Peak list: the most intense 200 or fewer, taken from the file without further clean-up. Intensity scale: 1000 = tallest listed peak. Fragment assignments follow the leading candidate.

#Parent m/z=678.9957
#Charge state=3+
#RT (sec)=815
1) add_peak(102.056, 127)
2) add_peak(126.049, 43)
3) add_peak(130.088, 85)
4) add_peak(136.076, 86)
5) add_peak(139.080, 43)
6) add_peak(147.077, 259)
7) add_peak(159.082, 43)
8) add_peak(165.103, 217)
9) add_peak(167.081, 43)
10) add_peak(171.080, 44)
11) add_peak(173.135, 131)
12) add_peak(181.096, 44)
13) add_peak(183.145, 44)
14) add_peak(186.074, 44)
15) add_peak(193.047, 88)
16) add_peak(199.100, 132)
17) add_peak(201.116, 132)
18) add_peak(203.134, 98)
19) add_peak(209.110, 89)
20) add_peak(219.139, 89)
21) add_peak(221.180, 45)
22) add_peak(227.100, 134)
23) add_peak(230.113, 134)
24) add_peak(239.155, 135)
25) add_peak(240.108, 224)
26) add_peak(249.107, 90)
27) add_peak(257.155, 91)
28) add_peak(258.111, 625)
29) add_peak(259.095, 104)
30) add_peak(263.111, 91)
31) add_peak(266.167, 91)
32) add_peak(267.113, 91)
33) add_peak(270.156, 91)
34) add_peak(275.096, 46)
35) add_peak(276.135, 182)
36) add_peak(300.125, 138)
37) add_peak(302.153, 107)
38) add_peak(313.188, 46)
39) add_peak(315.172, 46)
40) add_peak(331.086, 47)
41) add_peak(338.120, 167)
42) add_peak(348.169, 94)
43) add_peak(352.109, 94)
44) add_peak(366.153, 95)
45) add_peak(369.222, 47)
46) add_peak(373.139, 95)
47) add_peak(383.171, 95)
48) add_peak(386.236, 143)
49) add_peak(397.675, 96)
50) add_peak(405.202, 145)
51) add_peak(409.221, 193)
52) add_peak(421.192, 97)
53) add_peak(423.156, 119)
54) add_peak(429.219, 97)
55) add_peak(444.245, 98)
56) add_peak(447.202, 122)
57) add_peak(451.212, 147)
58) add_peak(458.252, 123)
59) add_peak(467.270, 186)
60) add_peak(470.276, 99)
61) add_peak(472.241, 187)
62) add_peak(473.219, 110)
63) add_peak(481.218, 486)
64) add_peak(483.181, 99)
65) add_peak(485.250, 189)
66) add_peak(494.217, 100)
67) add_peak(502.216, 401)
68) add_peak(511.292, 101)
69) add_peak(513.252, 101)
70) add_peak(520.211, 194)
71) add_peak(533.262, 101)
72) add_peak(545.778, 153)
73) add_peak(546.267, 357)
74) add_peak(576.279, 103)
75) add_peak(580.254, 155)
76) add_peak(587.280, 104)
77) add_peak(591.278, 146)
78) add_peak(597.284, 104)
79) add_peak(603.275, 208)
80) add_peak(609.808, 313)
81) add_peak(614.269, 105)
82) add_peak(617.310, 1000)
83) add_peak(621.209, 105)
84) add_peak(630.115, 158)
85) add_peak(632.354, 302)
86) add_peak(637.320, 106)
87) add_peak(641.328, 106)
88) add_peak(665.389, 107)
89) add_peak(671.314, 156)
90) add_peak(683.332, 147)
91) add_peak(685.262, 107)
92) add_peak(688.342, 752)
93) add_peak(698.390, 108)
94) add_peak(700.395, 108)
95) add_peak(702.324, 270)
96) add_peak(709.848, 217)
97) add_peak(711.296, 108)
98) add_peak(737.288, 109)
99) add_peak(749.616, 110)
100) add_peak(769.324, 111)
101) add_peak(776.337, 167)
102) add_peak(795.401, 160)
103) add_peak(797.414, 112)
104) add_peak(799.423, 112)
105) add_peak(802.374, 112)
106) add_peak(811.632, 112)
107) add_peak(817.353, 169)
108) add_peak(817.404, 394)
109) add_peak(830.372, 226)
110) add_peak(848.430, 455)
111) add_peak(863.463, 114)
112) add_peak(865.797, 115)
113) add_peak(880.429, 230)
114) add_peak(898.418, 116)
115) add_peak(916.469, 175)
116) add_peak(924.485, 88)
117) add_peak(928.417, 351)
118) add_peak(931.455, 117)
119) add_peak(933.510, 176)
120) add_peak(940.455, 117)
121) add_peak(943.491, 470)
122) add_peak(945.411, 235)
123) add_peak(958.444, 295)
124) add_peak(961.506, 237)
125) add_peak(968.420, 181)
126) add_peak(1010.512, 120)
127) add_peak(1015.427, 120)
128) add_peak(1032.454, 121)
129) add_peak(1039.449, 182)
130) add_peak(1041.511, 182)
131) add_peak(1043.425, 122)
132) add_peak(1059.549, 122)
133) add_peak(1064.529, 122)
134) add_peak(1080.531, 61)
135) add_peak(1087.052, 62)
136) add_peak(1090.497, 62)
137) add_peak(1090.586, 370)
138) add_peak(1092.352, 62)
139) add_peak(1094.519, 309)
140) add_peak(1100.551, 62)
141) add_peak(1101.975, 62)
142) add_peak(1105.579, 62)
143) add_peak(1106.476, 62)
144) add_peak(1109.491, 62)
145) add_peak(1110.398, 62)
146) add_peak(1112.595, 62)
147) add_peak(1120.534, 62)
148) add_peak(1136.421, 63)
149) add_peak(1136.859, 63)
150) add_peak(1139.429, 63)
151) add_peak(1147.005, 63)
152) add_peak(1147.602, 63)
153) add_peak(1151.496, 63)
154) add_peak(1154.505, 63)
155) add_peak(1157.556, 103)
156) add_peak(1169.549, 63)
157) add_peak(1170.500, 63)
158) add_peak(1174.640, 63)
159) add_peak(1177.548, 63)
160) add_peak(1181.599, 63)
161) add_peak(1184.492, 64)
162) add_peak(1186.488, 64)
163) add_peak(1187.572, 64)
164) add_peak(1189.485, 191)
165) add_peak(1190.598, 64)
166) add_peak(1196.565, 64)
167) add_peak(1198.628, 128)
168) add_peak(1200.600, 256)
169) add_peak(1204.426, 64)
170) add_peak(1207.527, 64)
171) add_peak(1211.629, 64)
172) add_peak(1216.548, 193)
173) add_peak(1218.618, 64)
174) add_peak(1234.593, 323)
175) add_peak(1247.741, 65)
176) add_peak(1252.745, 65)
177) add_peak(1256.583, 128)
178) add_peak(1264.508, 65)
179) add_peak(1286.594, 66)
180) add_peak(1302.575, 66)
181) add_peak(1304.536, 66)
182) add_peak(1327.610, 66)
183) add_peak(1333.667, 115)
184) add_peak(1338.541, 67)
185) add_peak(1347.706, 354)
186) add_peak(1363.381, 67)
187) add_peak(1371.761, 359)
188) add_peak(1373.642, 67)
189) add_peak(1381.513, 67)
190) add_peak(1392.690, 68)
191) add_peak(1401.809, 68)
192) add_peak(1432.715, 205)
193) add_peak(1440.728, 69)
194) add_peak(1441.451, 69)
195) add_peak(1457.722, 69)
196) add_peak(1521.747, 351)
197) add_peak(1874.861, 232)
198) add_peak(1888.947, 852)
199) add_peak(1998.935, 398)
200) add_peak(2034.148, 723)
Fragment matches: 102.056 is Imm-E | 147.077 is y1 | 276.135 is b2 | 444.245 is internal KVES | 472.241 is b8-H2O++ | 473.219 is y8++ | 533.262 is b4 | 545.778 is b9++ | 546.267 is y4 | 609.808 is b10++ | 617.310 is y5 | 632.354 is b5 | 671.314 is y6-NH3 | 688.342 is y6 | 702.324 is y12++ | 709.848 is b12++ | 802.374 is b14++ | 817.404 is y7 | 848.430 is b7 | 880.429 is y15++ | 928.417 is y8-NH3 | 933.510 is a8 | 943.491 is b8-H2O | 961.506 is b8 | 1169.549 is y10-H2O | 1187.572 is y10 | 1190.598 is a10 | 1200.600 is b10-H2O | 1218.618 is b10 | 1256.583 is y11-H2O | 1888.947 is b16
Peptide: FQEKVESLEQEAANERQ
Match confidence: 99%
PTMs: none
Mass error: -0.1 ppm
Share of listed intensity explained: 29%
Bonds covered: 12 of 16
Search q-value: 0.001
Species: Homo sapiens
Neutral mass: 2033.965 Da
Order not shown by the fragments: F1-Q2, E3-K4, E6-S7, E15-R16

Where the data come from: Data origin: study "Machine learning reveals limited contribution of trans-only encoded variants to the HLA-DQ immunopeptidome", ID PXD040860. Taxonomy: Homo sapiens. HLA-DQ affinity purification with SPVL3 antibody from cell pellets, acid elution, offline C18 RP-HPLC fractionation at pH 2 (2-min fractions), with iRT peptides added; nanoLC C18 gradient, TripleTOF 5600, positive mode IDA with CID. Sample conditions: run type: fraction series; strain: IHW09093; material: HLA-homozygous B lymphoblastoid cells; medium: RPMI with 15% fetal bovine serum and sodium pyruvate; extract: HLA-DQ-bound peptides (SPVL3 antibody affinity eluate); fraction: RP-HPLC fraction 19. A protease was not used on the sample before the peptides were measured. Instrument = TripleTOF 5600.